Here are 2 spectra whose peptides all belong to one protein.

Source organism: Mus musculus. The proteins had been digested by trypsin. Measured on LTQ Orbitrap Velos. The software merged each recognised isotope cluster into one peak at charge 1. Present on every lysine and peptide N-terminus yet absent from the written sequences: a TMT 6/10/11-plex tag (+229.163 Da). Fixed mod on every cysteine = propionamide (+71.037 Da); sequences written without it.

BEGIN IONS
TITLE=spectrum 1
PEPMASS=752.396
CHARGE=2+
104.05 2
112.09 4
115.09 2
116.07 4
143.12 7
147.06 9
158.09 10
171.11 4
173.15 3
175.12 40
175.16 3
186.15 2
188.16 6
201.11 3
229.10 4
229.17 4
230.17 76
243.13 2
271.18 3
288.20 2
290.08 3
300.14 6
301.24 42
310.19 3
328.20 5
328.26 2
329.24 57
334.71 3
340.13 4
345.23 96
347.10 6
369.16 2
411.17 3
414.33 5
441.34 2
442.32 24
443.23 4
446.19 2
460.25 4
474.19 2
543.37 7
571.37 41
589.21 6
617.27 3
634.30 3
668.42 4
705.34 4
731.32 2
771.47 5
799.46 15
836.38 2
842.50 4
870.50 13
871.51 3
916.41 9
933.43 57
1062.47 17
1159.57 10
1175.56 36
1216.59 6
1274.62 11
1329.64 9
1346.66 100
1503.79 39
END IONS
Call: VIEPMACDGLR [99%]
Annotated peaks: 104.05: immonium M | 112.09: immonium R-NH3 | 143.12: GL-CO internal | 158.09: y_1-NH3 | 171.11: GL internal | 175.12: y_1 | 201.11: PM-CO internal | 229.10: PM internal | 230.17: cleaved tag | 243.13: IE internal | 271.18: y_2-NH3 | 288.20: y_2 | 290.08: CD internal | 300.14: PMA internal | 301.24: a_1 | 328.20: y_3-NH3 | 329.24: b_1 | 345.23: y_3 | 347.10: CDG internal | 414.33: a_2 | 442.32: b_2 | 443.23: y_4-NH3 | 460.25: y_4 | 474.19: PMAC internal | 543.37: a_3 | 571.37: b_3 | 589.21: PMACD internal | 617.27: y_5-NH3 | 634.30: y_5 | 668.42: b_4 | 705.34: y_6 | 771.47: a_5 | 799.46: b_5 | 836.38: y_7 | 842.50: a_6 | 870.50: b_6 | 916.41: y_8-NH3 | 933.43: y_8 | 1062.47: y_9 | 1159.57: b_8 | 1175.56: y_10 | 1216.59: b_9 | 1503.79: parent

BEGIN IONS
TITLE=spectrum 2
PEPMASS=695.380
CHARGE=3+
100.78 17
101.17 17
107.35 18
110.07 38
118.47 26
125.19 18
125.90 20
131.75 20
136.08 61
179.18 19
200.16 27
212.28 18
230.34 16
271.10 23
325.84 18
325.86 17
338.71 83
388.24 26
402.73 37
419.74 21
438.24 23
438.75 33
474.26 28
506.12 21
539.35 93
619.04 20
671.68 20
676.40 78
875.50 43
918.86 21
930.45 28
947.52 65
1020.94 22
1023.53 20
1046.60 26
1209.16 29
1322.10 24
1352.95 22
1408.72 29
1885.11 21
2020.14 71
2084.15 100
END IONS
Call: M[+15.9949]TVVQAYVGDVHYK [99%]
Annotated peaks: 110.07: immonium H | 136.08: immonium Y | 338.71: y_3++ | 388.24: y_4++ | 474.26: y_6++ | 539.35: y_2 | 676.40: b_4 | 875.50: b_6 | 947.52: y_6 | 1046.60: y_7 | 2084.15: parent

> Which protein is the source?
Plasma membrane calcium-transporting ATPase 2 (Atp2b2, Q9R0K7).

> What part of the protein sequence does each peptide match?
MTVVQAYVGDVHYK (464-477), VIEPMACDGLR (615-625).

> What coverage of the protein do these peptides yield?
The peptides include 25 of the 1198 residues of the protein (2%).